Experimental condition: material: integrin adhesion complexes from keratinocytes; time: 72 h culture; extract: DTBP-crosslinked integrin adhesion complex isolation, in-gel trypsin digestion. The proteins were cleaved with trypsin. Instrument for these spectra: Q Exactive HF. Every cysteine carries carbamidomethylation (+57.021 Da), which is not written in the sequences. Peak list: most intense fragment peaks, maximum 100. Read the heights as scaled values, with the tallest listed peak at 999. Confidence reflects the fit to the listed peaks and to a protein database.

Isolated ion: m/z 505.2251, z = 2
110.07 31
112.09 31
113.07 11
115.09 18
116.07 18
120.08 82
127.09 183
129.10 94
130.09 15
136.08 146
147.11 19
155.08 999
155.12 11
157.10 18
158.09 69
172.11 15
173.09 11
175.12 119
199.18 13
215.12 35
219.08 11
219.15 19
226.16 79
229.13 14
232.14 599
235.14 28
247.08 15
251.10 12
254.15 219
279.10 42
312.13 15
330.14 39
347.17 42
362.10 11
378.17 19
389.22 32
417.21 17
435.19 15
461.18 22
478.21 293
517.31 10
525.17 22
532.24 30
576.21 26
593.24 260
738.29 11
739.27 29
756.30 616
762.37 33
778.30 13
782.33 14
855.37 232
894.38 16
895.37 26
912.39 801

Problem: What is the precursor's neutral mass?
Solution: Neutral mass = 2 × (m/z − 1.00728) = 1008.436 Da.

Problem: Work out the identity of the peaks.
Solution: 175.12 [y_1], 232.14 [y_2], 347.17 [y_3], 478.21 [y_4], 593.24 [y_5], 756.30 [y_6], 855.37 [y_7], 912.39 [y_8], 155.08 [b_2], 254.15 [b_3], 417.21 [b_4], 532.24 [b_5], 778.30 [b_7], 158.09 [y_1-NH3], 215.12 [y_2-NH3], 330.14 [y_3-NH3], 461.18 [y_4-NH3], 576.21 [y_5-NH3], 738.29 [y_6-H2O], 739.27 [y_6-NH3], 894.38 [y_8-H2O], 895.37 [y_8-NH3], 127.09 [a_2], 226.16 [a_3], 389.22 [a_4], 129.10 [int. GV-CO], 157.10 [int. GV], 219.08 [int. DM-CO], 247.08 [int. DM], 251.10 [int. YD-CO], 279.10 [int. YD], 362.10 [int. DMD], 378.17 [int. VYD], 435.19 [int. GVYD], 525.17 [int. YDMD], 112.09 [immonium R-NH3], 136.08 [immonium Y]

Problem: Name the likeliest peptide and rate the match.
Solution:
#1 PGVYDMDGR: confident, 99%

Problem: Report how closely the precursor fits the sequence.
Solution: Error +2.1 ppm vs. calculated m/z 505.2240.

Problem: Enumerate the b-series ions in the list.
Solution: b2, b3, b4, b5 and b7.

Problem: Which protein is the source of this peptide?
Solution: Laminin subunit alpha-3 (LAMA3, Q16787), residues 2515 to 2523.